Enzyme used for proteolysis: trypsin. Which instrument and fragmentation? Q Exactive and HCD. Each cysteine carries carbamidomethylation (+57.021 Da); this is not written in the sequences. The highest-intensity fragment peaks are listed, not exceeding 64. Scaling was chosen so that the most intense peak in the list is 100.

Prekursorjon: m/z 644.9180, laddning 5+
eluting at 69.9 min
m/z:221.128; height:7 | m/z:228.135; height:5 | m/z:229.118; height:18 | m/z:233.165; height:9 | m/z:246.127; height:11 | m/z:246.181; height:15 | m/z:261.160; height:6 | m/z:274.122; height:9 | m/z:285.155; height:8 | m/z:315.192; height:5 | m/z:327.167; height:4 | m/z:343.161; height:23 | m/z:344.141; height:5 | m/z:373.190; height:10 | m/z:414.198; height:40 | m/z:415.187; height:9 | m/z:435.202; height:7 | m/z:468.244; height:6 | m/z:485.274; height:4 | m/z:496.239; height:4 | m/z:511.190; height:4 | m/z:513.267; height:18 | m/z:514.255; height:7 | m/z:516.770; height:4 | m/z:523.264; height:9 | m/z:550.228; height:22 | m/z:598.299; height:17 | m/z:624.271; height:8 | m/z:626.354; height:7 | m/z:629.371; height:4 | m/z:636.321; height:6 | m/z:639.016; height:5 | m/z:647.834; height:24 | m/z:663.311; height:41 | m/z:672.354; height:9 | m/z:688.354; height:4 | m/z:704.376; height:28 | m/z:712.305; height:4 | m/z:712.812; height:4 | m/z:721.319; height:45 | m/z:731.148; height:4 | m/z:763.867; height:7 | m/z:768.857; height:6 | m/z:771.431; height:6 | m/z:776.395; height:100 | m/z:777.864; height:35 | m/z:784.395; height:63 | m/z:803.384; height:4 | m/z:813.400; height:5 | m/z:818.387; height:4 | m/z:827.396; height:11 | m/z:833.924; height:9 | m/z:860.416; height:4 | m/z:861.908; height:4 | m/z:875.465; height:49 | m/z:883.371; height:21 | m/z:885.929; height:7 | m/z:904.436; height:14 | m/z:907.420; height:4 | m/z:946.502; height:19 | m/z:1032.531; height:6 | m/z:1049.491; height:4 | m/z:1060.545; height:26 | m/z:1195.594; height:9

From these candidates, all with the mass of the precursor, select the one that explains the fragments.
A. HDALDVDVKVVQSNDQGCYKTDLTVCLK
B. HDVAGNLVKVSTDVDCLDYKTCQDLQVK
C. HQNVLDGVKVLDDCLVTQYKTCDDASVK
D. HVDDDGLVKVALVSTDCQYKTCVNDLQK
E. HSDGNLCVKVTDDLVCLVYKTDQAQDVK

E - HSDGNLCVKVTDDLVCLVYKTDQAQDVK. In terms of matched b and y ions, the counts are 1 for A, 2 for B, 2 for C, 1 for D and 20 for E.

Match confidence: secure
Fragment assignments:
y2	246.181
y6	688.354
y7	803.384
y8	904.436
y9	1032.531
y9++	516.770
y10	1195.594
y10++	598.299
y11++	647.834
y12++	704.376
y13++	784.395
y13+++	523.264
y14++	833.924
b5	511.190
b6	624.271
b8	883.371
b13++	721.319
b14++	777.864
b15++	827.396
b16++	907.420
b13-NH3++	712.812
b14-H2O++	768.857
b15-H2O++	818.387
GNL internal	285.155
LCV internal	373.190
Probable co-eluting peptide: DINAVLIDMER (2+, m/z 644.83): b2 229.118, b3 343.161, b4 414.198, y3 435.202, b5 513.267, y4 550.228, b6 626.354, y5 663.311, y6 776.395, y7 875.465, y8 946.502, y9 1060.545